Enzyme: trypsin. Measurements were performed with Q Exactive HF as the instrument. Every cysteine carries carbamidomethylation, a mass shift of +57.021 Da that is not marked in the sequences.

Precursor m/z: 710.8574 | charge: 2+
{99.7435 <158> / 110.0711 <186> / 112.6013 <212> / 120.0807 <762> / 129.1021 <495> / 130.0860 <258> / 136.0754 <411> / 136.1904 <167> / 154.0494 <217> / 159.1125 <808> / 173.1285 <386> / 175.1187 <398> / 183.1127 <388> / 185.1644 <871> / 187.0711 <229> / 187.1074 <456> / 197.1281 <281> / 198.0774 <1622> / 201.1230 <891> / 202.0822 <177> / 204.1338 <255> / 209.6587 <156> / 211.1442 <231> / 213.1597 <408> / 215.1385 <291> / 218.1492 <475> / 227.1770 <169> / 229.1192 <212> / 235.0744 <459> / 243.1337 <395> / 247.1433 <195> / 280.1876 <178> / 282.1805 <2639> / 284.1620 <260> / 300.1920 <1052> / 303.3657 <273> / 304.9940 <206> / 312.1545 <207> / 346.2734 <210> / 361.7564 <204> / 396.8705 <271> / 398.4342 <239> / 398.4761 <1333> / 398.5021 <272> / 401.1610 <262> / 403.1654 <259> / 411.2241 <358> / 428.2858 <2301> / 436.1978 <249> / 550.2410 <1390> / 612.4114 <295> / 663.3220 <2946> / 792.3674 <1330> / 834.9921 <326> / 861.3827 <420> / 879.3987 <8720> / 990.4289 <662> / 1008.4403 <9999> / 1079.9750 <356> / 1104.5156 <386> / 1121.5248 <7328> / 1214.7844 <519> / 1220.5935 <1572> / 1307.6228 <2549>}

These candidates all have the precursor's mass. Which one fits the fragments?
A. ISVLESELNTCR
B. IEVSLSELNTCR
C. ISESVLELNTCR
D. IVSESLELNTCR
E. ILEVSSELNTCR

ISVLESELNTCR (A). Matched b and y ions stand at 12 for A, 8 for B, 8 for C, 9 for D and 8 for E.

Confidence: high, 99%
Labelled peaks: 159.1125 = int(SV-CO) | 173.1285 = a2 | 175.1187 = y1 | 183.1127 = b2-H2O | 185.1644 = int(VL-CO) | 187.1074 = int(SV) | 201.1230 = b2 | 213.1597 = int(VL) | 215.1385 = int(LE-CO) | 243.1337 = int(LE) | 282.1805 = b3-H2O | 300.1920 = b3 | 436.1978 = y3 | 550.2410 = y4 | 663.3220 = y5 | 792.3674 = y6 | 861.3827 = y7-H2O | 879.3987 = y7 | 990.4289 = y8-H2O | 1008.4403 = y8 | 1121.5248 = y9 | 1220.5935 = y10 | 1307.6228 = y11